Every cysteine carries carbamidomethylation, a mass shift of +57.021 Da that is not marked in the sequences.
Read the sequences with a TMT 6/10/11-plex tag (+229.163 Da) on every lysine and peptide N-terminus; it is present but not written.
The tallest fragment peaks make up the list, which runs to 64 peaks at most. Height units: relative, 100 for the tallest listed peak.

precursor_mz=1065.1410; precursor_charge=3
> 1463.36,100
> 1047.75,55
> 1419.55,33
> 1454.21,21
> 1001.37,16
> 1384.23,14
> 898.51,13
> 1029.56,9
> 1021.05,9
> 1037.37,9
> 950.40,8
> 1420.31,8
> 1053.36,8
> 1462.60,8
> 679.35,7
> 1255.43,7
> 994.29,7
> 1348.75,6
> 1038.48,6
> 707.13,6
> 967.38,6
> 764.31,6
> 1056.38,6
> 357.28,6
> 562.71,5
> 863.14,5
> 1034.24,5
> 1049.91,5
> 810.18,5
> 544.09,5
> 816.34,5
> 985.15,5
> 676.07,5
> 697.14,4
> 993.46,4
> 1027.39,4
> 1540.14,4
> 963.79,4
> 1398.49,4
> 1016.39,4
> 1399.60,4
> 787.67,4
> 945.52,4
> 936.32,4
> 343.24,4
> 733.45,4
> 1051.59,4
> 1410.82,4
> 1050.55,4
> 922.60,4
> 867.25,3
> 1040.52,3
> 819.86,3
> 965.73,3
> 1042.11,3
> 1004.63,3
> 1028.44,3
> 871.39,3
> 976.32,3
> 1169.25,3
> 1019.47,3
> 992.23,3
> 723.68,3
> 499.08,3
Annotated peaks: y4 at 357.28, b11++ at 733.45, b15++ at 898.51, b20++ at 1169.25, b26++ at 1419.55, b27++ at 1462.60, b4-H2O at 679.35
Putative peptide: NSHELGPCPEDGSDAPLEDSTADAAASPGP
Estimated probability: 0.90
Modifications: only the fixed ones
Molecular formula: C128[13C]4H202N35[15N]O54S
Mass error: +0.6 ppm
Matched intensity: 14%
Cleavages seen: 5 of 29
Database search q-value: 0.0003
Protein: Rho guanine nucleotide exchange factor 11 (ARHGEF11, O15085)
Residues the ladder does not order: N1-D11, G12-A15, P16-S20, T21-A26, P28-P30

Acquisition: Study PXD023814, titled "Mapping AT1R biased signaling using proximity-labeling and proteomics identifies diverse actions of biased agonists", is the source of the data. Species: Homo sapiens. Experimental condition: material: cells (streptavidin-enriched proximity-labeled proteins); genotype: doxycycline-inducible AT1R-APEX overexpression; extract: biotin-streptavidin enrichment; method: TMT multiplexed labeling, Orbitrap. The proteins had been digested by trypsin. Fragmentation used: CID. Fragment m/z values are accurate only to about 0.5.